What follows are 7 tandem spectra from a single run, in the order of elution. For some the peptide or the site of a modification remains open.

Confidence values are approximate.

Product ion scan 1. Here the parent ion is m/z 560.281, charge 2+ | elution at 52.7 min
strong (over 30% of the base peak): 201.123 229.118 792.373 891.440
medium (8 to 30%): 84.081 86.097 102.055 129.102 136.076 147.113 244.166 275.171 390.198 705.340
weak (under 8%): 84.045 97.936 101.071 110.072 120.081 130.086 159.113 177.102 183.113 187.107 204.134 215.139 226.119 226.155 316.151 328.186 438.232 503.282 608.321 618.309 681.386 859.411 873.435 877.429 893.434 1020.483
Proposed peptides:
  VEVSSDLDAGK (prob. 99%)
What each peak is:
| m/z | ion |
|---|---|
| 84.045 | imm(E-H2O) |
| 84.081 | imm(K-NH3) |
| 86.097 | imm(L/I) |
| 102.055 | imm(E) |
| 129.102 | y1-H2O |
| 130.086 | y1-NH3 |
| 147.113 | y1 |
| 187.107 | y2-NH3 |
| 201.123 | a2 |
| 204.134 | y2 |
| 229.118 | b2 |
| 275.171 | y3 |
| 316.151 | EVS internal |
| 328.186 | b3 |
| 390.198 | y4 |
| 503.282 | y5 |
| 618.309 | y6 |
| 705.340 | y7 |
| 792.373 | y8 |
| 873.435 | y9-H2O |
| 891.440 | y9 |
| 1020.483 | y10 |

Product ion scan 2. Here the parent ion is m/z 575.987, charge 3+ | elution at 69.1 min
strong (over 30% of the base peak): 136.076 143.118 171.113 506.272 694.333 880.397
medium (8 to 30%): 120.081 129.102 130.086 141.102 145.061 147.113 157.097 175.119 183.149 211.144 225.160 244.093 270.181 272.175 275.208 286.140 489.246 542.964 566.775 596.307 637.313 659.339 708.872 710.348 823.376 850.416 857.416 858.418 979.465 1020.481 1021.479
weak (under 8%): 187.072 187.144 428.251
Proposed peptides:
  VPLVGLYTSYDKDKK (prob. 90%)
What each peak is:
| m/z | ion |
|---|---|
| 129.102 | y1-H2O |
| 130.086 | y1-NH3 |
| 136.076 | imm(Y) |
| 147.113 | y1 |
| 275.208 | y2 |
| 542.964 | y14+++ |
| 659.339 | y11++ |
| 708.872 | y12++ |

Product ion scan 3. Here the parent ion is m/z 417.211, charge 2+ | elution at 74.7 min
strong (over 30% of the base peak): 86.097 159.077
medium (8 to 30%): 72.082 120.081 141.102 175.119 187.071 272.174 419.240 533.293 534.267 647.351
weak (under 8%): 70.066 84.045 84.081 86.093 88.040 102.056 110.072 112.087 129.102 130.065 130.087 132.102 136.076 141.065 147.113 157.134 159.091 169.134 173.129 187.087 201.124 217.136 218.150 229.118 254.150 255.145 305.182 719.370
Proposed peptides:
  DALDFPR (prob. 99%)
What each peak is:
| m/z | ion |
|---|---|
| 70.066 | imm(P) |
| 86.097 | imm(L/I) |
| 88.040 | a1 |
| 112.087 | imm(R-NH3) |
| 120.081 | imm(F) |
| 159.077 | a2 |
| 175.119 | y1 |
| 187.071 | b2 |
| 201.124 | LD-CO internal |
| 229.118 | LD internal |
| 255.145 | y2-NH3 |
| 272.174 | y2 |
| 419.240 | y3 |
| 534.267 | y4 |
| 647.351 | y5 |

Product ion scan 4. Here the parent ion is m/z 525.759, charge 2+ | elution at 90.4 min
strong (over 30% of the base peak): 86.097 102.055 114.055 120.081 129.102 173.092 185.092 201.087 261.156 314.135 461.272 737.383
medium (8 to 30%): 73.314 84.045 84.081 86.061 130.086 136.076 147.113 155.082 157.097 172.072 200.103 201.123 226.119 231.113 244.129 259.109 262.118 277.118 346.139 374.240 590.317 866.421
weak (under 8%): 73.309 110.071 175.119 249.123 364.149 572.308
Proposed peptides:
  (+42.01)-AAEFESLNK (prob. 99%)
What each peak is:
| m/z | ion |
|---|---|
| 84.045 | imm(E-H2O) |
| 84.081 | imm(K-NH3) |
| 86.061 | a1 |
| 86.097 | imm(L/I) |
| 102.055 | imm(E) |
| 114.055 | b1 |
| 120.081 | imm(F) |
| 129.102 | y1-H2O |
| 130.086 | y1-NH3 |
| 147.113 | y1 |
| 157.097 | a2 |
| 173.092 | AE-CO internal |
| 185.092 | b2 |
| 201.087 | AE internal |
| 201.123 | SL internal |
| 244.129 | y2-NH3 |
| 249.123 | EF-CO internal |
| 259.109 | EF-H2O internal |
| 261.156 | y2 |
| 277.118 | EF internal |
| 314.135 | b3 |
| 346.139 | FES-H2O internal |
| 364.149 | FES internal |
| 374.240 | y3 |
| 461.272 | y4 |
| 572.308 | y5-H2O |
| 590.317 | y5 |
| 737.383 | y6 |
| 866.421 | y7 |

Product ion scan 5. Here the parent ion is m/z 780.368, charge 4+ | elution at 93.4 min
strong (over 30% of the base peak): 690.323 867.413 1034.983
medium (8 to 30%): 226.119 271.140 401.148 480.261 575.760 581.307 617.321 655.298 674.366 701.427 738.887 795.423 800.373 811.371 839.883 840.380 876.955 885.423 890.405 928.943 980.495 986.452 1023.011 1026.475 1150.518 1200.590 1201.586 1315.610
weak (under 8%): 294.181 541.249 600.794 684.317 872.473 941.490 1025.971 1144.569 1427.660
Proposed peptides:
  TGAWSAGSNDQYQYLEFQFSHPTKVTR (prob. 60%)
  something unlisted (prob. 40%)
What each peak is:
| m/z | ion |
|---|---|
| 294.181 | y5-NH3++ |
| 674.366 | y11++ |
| 701.427 | y6 |
| 738.887 | y12++ |
| 795.423 | y13++ |
| 876.955 | y14++ |

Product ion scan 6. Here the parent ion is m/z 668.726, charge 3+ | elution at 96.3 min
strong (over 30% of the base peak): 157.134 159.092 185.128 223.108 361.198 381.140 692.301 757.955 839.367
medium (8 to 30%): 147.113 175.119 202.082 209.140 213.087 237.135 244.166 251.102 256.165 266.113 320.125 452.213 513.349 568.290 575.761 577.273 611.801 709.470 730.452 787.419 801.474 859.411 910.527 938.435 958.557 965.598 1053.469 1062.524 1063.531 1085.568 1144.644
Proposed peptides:
  AIAFSPPEIIQQPVPIKR (prob. 90%)
What each peak is:
| m/z | ion |
|---|---|
| 157.134 | a2 |
| 175.119 | y1 |
| 185.128 | b2 |
| 256.165 | b3 |
| 513.349 | y4 |
| 709.470 | y6 |
| 757.955 | y13++ |
| 801.474 | y14++ |
| 910.527 | y16++ |
| 958.557 | y17-NH3++ |
| 965.598 | y8 |

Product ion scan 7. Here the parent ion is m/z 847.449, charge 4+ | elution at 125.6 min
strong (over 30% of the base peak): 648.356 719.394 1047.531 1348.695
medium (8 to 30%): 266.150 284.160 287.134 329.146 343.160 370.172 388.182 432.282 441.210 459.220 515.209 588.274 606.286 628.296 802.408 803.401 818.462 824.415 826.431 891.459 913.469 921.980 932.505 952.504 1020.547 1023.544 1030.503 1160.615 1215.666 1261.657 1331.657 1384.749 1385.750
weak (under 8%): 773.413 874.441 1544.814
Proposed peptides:
  ATNTAFTLAKPVIGEVNDPVSTIDNVASETLAK (prob. 99%)
What each peak is:
| m/z | ion |
|---|---|
| 266.150 | PVS-H2O internal |
| 284.160 | PVS internal |
| 287.134 | b3 |
| 329.146 | VND internal |
| 343.160 | EVN internal |
| 370.172 | b4-H2O |
| 388.182 | b4 |
| 432.282 | y4 |
| 441.210 | b5-H2O |
| 459.220 | b5 |
| 588.274 | b6-H2O |
| 606.286 | b6 |
| 648.356 | y6 |
| 719.394 | y7 |
| 802.408 | b8-H2O |
| 818.462 | y8 |
| 891.459 | b9 |
| 913.469 | b18-NH3++ |
| 921.980 | b18++ |
| 932.505 | y9 |
| 1030.503 | y10-NH3 |
| 1047.531 | y10 |
| 1160.615 | y11 |
| 1215.666 | b12 |
| 1261.657 | y12 |
| 1331.657 | y13-NH3 |
| 1348.695 | y13 |
| 1544.814 | y15 |

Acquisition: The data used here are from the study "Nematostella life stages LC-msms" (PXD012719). The biological source of the sample is Nematostella vectensis. Protease for the digest: trypsin. Fragment spectra were generated by HCD and measured on Q Exactive.